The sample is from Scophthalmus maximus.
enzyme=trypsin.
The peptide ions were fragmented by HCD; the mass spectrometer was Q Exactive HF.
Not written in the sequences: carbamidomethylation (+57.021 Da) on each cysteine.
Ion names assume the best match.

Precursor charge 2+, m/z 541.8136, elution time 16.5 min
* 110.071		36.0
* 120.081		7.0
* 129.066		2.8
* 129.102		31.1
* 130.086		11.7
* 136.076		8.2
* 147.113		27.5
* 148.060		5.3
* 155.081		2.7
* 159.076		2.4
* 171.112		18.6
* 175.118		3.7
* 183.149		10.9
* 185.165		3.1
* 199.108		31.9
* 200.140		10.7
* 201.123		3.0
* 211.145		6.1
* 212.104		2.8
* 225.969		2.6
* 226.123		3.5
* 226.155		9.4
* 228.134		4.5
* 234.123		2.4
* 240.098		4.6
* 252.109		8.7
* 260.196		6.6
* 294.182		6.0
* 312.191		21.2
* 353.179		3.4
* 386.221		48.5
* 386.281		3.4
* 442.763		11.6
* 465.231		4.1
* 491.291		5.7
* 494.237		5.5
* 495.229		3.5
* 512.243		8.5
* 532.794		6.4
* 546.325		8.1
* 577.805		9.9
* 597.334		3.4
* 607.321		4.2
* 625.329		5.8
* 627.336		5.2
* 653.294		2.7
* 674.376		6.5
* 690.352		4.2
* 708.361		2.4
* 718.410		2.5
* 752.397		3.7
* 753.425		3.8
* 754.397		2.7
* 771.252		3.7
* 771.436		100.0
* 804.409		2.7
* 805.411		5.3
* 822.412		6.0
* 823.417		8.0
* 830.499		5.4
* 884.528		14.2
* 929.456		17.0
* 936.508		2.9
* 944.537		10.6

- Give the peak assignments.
  147.113 -> y1 +K; 260.196 -> y2 +I; 546.325 -> y6; 674.376 -> y7 +Q; 771.436 -> y8 +P; 386.221 -> y8 2+; 884.528 -> y9 +L; 442.763 -> y9 2+; 491.291 -> y10 2+ +P; 199.108 -> b2 +TP; 312.191 -> b3 +L; 752.397 -> b8; 936.508 -> b10 +AI; 129.102 -> y1-H2O; 130.086 -> y1-NH3; 753.425 -> y8-H2O; 294.182 -> b3-H2O; 805.411 -> b9-H2O; 171.112 -> a2; 159.076 -> int(SA); 183.149 -> int(PL-CO); 211.145 -> int(PL); 512.243 -> int(PQGSAA)

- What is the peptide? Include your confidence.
  - TPLPQGSAAIK | firm
Another precursor seems to contribute: HNLELTNIK/2 at m/z 541.30, with 252.109 -> b2; 494.237 -> b4; 607.321 -> b5; 822.412 -> b7; 830.499 -> y7; 944.537 -> y8